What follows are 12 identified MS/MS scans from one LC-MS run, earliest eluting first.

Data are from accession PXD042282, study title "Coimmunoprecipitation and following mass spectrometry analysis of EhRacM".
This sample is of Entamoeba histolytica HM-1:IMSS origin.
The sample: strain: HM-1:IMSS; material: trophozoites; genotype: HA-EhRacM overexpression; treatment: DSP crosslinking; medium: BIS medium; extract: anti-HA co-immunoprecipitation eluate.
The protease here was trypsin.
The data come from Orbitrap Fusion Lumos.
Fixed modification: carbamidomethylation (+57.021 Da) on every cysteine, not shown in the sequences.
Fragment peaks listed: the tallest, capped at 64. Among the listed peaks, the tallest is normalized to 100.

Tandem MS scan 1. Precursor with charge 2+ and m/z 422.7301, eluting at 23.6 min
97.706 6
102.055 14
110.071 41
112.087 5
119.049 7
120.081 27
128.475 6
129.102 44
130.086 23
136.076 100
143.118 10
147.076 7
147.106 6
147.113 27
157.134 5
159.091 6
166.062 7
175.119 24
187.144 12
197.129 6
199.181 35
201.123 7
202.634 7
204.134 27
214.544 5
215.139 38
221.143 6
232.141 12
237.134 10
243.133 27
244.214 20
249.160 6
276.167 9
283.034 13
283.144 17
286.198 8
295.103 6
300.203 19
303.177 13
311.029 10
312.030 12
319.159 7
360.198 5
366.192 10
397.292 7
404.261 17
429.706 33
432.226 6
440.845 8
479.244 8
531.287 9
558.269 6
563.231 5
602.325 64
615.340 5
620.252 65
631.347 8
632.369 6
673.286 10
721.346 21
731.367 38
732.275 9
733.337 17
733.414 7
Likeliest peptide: IEAVEQR (confidence 99%)
Monoisotopic mass: 843.4450 Da | Explained intensity: 22%
Annotation: immonium E = 102.06 | immonium R-NH3 = 112.09 | y1 = 175.12 | a2 = 215.14 | b2 = 243.13 | y2 = 303.18 | y4 = 531.29 | y5 = 602.33 | y6 = 731.37

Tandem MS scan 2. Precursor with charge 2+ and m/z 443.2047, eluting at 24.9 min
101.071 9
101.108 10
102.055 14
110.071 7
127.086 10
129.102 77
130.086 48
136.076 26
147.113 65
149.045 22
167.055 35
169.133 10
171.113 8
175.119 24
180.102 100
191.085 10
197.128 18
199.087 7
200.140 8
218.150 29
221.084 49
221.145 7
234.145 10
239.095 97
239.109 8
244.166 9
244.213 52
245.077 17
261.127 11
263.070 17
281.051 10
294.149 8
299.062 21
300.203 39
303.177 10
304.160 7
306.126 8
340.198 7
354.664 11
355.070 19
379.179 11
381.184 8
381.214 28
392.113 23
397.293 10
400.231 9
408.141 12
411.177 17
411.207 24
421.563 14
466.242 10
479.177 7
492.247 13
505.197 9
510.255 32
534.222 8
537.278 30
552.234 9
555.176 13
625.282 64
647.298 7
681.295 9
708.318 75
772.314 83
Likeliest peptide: IM(+15.99)DEYAK (confidence 99%)
Monoisotopic mass: 884.3950 Da | Explained intensity: 47%
Annotation: immonium K = 101.11 | immonium E = 102.06 | y1-H2O = 129.10 | y1-NH3 = 130.09 | immonium Y = 136.08 | y1 = 147.11 | b2-CH4SO = 197.13 | y2-H2O = 200.14 | y2 = 218.15 | b2 = 261.13 | y3 = 381.21 | int. M(+15.99)DE = 392.11 | int. DEY = 408.14 | p-CH4SO++ = 411.21 | int. DEYA = 479.18 | y4-H2O = 492.25 | b4 = 505.20 | y4 = 510.26 | int. M(+15.99)DEY = 555.18 | y5 = 625.28 | y6-CH4SO = 708.32 | y6 = 772.31

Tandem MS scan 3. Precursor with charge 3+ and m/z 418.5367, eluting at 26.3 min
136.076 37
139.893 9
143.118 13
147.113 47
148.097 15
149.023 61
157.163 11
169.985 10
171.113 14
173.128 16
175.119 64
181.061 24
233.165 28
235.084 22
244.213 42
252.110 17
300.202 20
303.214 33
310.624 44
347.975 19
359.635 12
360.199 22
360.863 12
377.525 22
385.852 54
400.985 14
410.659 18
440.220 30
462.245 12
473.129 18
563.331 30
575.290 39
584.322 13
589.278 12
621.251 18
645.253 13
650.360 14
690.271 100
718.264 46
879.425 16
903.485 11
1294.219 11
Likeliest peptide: NM(+15.99)IDNSPYKR (confidence 99%)
Monoisotopic mass: 1252.5870 Da | Explained intensity: 21%
Annotation: immonium Y = 136.08 | y1 = 175.12 | y2 = 303.21 | y7++ = 440.22 | y4 = 563.33 | y5 = 650.36 | y7 = 879.43

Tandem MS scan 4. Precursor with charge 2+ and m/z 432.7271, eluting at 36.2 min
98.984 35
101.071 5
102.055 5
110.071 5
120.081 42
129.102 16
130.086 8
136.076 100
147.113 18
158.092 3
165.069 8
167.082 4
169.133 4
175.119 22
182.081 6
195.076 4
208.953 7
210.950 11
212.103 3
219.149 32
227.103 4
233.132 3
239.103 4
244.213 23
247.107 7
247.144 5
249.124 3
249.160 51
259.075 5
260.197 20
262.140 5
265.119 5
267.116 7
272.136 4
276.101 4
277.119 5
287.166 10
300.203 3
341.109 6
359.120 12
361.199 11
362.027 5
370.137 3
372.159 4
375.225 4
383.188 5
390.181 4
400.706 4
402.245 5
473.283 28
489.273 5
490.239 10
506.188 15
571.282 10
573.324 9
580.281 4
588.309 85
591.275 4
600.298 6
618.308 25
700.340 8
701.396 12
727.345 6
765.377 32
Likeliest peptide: VFENDIK (confidence 99%)
Monoisotopic mass: 863.4389 Da | Explained intensity: 31%
Annotation: immonium E = 102.06 | immonium F = 120.08 | y1-H2O = 129.10 | y1-NH3 = 130.09 | y1 = 147.11 | a2 = 219.15 | b2 = 247.14 | y2 = 260.20 | int. END-H2O = 341.11 | int. END = 359.12 | y3 = 375.23 | y6++ = 383.19 | y4 = 489.27 | int. FEND = 506.19 | y5-H2O = 600.30 | y5 = 618.31 | y6 = 765.38

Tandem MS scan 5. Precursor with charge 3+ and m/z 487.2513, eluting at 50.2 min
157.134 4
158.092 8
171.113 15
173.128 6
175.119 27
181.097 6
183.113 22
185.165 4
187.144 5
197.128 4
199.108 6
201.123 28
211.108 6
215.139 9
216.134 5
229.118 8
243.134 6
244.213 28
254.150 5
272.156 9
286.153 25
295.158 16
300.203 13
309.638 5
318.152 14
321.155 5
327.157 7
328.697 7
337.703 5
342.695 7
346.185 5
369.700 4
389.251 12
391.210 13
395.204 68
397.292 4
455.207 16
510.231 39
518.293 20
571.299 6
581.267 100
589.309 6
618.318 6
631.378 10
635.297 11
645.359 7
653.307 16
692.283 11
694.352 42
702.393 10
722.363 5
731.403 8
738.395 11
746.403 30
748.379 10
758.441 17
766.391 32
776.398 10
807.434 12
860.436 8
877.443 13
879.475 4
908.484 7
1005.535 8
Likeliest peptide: M(+15.99)GLHPTIIADGYR (confidence 99%)
Monoisotopic mass: 1458.7289 Da | Explained intensity: 58%
Annotation: y1-NH3 = 158.09 | int. GL = 171.11 | y1 = 175.12 | int. PT-H2O = 181.10 | int. TI-CO = 187.14 | int. TI-H2O = 197.13 | int. PT = 199.11 | int. TI = 215.14 | b3-CH4SO = 254.15 | b3 = 318.15 | y2-NH3 = 321.16 | b6++ = 327.16 | b4-CH4SO = 391.21 | y3 = 395.20 | b4 = 455.21 | y4 = 510.23 | y5 = 581.27 | b6-CH4SO = 589.31 | b6-H2O = 635.30 | b6 = 653.31 | y6 = 694.35 | b7-CH4SO = 702.39 | a7 = 738.40 | b7-H2O = 748.38 | b7 = 766.39 | y7 = 807.43 | b8 = 879.48 | y8 = 908.48 | y9 = 1005.54

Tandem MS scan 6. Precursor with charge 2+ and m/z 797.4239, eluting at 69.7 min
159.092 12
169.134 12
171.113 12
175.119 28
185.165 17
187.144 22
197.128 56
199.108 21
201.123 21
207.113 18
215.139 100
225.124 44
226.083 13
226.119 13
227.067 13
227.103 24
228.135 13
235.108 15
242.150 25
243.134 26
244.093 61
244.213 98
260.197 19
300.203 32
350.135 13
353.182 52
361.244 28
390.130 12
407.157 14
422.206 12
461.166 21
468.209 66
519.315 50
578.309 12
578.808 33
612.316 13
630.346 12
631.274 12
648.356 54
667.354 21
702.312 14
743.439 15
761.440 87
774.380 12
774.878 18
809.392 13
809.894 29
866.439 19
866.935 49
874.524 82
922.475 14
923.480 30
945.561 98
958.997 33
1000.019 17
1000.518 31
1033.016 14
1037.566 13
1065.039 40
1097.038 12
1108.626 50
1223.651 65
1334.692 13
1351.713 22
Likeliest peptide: ELQDYALLEGTTLK (confidence 99%)
Monoisotopic mass: 1592.8298 Da | Explained intensity: 55%
Annotation: int. YA-CO = 207.11 | a2 = 215.14 | b2-H2O = 225.12 | int. YA = 235.11 | int. LQ = 242.15 | b2 = 243.13 | int. QD = 244.09 | y2 = 260.20 | int. DYA = 350.14 | b3-H2O = 353.18 | y3 = 361.24 | int. QDY = 407.16 | b4-H2O = 468.21 | y5 = 519.32 | y6-H2O = 630.35 | b5-H2O = 631.27 | y6 = 648.36 | y12-H2O++ = 667.35 | b6-H2O = 702.31 | y7 = 761.44 | y8 = 874.52 | y9 = 945.56 | y10 = 1108.63 | y11 = 1223.65 | y12-NH3 = 1334.69 | y12 = 1351.71

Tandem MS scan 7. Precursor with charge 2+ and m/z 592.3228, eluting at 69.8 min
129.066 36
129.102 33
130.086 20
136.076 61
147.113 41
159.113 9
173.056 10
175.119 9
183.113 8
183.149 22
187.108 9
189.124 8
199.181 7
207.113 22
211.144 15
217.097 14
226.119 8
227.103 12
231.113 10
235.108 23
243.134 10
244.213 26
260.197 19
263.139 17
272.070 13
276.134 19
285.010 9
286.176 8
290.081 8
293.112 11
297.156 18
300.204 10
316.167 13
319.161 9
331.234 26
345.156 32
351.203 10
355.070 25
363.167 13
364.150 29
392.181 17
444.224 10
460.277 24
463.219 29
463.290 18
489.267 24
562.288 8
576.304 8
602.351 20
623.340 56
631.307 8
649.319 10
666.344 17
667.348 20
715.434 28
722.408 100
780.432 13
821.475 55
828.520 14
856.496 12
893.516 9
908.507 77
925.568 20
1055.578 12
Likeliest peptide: GAFSVVYEAIK (confidence 99%)
Monoisotopic mass: 1182.6285 Da | Explained intensity: 63%
Annotation: b2 = 129.07 | y1-H2O = 129.10 | y1-NH3 = 130.09 | immonium Y = 136.08 | y1 = 147.11 | int. SV-CO = 159.11 | int. SV = 187.11 | int. FS-CO = 207.11 | int. FS-H2O = 217.10 | int. FS = 235.11 | y2 = 260.20 | int. VY = 263.14 | b3 = 276.13 | int. SVV = 286.18 | int. YE = 293.11 | y3 = 331.23 | b4-H2O = 345.16 | b4 = 363.17 | int. YEA = 364.15 | int. VYE = 392.18 | b5-H2O = 444.22 | y4 = 460.28 | int. VYEA = 463.22 | y5 = 623.34 | y6 = 722.41 | y7 = 821.48 | y8 = 908.51 | y9 = 1055.58

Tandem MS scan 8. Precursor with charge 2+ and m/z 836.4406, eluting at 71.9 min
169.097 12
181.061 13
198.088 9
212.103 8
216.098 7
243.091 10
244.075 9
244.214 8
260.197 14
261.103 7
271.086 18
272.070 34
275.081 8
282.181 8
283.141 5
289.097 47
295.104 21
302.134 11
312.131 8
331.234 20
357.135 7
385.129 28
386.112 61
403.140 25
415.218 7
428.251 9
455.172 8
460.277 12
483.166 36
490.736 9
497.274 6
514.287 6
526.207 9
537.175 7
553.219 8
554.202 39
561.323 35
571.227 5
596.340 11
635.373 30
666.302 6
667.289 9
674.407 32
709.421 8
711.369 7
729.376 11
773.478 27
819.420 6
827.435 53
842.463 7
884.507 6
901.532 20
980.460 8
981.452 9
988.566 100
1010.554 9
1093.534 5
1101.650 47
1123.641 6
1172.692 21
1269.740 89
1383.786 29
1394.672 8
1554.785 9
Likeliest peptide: QCNPALSQVITEAIK (confidence 99%)
Monoisotopic mass: 1670.8662 Da | Explained intensity: 84%
Annotation: int. PA = 169.10 | int. SQ-H2O = 198.09 | int. NP = 212.10 | int. SQ = 216.10 | y2 = 260.20 | a2 = 261.10 | b2-H2O = 271.09 | b2-NH3 = 272.07 | int. CN = 275.08 | int. PAL = 282.18 | int. NPA = 283.14 | b2 = 289.10 | int. TEA = 302.13 | y3 = 331.23 | b3-H2O = 385.13 | b3-NH3 = 386.11 | b3 = 403.14 | int. ITEA = 415.22 | int. LSQV = 428.25 | y4 = 460.28 | b4-NH3 = 483.17 | int. PALSQ = 497.27 | b5-H2O = 553.22 | b5-NH3 = 554.20 | y5 = 561.32 | b5 = 571.23 | int. PALSQV = 596.34 | y12++ = 635.37 | b6-H2O = 666.30 | b6-NH3 = 667.29 | y6 = 674.41 | y7 = 773.48 | p-H2O++ = 827.44 | y8-NH3 = 884.51 | y8 = 901.53 | b9-H2O = 980.46 | b9-NH3 = 981.45 | y9 = 988.57 | y10 = 1101.65 | y11 = 1172.69 | y12 = 1269.74 | y13 = 1383.79 | b13-H2O = 1394.67

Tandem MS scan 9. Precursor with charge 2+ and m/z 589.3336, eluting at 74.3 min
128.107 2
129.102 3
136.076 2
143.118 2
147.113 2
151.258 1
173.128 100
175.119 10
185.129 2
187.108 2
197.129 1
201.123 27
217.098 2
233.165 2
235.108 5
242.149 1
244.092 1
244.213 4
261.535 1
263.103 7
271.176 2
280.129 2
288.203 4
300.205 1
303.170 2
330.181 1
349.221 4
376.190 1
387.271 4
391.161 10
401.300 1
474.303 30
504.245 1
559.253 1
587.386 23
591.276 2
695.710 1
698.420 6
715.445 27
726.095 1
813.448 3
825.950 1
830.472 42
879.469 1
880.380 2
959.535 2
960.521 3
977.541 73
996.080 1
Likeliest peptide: SIFDQISVIR (confidence 99%)
Monoisotopic mass: 1176.6503 Da | Explained intensity: 91%
Annotation: a2 = 173.13 | y1 = 175.12 | int. SV = 187.11 | b2 = 201.12 | int. FD-CO = 235.11 | int. QI = 242.15 | int. DQ = 244.09 | int. FD = 263.10 | y2-NH3 = 271.18 | y2 = 288.20 | b3-H2O = 330.18 | y6-H2O++ = 349.22 | y3 = 387.27 | int. FDQ = 391.16 | y4 = 474.30 | int. IFDQ = 504.25 | y5 = 587.39 | b5 = 591.28 | y6-NH3 = 698.42 | y6 = 715.45 | y7-NH3 = 813.45 | y7 = 830.47 | y8-H2O = 959.54 | y8-NH3 = 960.52 | y8 = 977.54

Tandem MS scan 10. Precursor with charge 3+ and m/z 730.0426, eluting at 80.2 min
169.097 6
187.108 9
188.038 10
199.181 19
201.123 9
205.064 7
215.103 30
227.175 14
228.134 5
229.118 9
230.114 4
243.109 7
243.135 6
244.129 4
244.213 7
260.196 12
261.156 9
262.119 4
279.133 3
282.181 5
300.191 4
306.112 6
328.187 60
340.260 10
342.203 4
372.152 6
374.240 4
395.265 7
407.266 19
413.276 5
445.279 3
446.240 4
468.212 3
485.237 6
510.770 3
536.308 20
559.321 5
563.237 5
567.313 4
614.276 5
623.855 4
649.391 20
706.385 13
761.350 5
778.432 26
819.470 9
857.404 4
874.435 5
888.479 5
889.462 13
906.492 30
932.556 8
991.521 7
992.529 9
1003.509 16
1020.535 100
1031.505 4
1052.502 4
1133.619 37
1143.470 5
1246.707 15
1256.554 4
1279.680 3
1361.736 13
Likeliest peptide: GM(+15.99)TANEVSHEAIILFNAINK (confidence 99%)
Monoisotopic mass: 2187.0994 Da | Explained intensity: 17%
Annotation: b2 = 205.06 | y2-NH3 = 244.13 | y2 = 261.16 | b3 = 306.11 | y3 = 374.24 | y4 = 445.28 | y5 = 559.32 | b11-H2O++ = 563.24 | y6 = 706.39 | y7 = 819.47 | y16++ = 906.49 | y8 = 932.56 | y18++ = 992.53 | b11 = 1143.47 | b12 = 1256.55

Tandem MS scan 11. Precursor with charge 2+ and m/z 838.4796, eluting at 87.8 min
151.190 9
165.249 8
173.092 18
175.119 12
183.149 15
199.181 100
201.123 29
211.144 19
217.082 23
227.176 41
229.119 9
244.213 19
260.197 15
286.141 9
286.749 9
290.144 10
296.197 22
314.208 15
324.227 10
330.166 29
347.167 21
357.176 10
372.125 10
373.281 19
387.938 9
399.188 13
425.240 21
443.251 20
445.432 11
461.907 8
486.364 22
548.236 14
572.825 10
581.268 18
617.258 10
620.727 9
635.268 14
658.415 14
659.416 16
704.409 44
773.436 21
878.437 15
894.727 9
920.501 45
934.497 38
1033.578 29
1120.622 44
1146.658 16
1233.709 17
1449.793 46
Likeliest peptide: IISELSIFDGDILLK (confidence 99%)
Monoisotopic mass: 1674.9444 Da | Explained intensity: 55%
Annotation: a2 = 199.18 | int. IS = 201.12 | int. SE = 217.08 | b2 = 227.18 | int. DI = 229.12 | y2 = 260.20 | int. GDI = 286.14 | b3-H2O = 296.20 | b3 = 314.21 | int. ISE = 330.17 | y3 = 373.28 | b4-H2O = 425.24 | b4 = 443.25 | y4 = 486.36 | y6 = 658.42 | y7 = 773.44 | y8 = 920.50 | y10 = 1120.62 | y11 = 1233.71 | y13 = 1449.79

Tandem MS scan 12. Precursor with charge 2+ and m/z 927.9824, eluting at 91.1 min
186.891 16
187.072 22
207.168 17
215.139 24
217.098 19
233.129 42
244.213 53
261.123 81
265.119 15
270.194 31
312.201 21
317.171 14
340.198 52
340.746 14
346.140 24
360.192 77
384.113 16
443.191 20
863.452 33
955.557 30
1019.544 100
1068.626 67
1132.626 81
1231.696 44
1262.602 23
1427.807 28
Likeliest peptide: FSEPYVIGVVM(+15.99)ELVEK (confidence 90%)
Monoisotopic mass: 1853.9485 Da | Explained intensity: 51%
Annotation: b2-H2O = 217.10 | b3-H2O = 346.14 | int. PYV = 360.19 | b4-H2O = 443.19 | y7 = 863.45 | y9 = 1019.54 | y10-CH4SO = 1068.63 | y10 = 1132.63 | y11 = 1231.70 | y13-CH4SO = 1427.81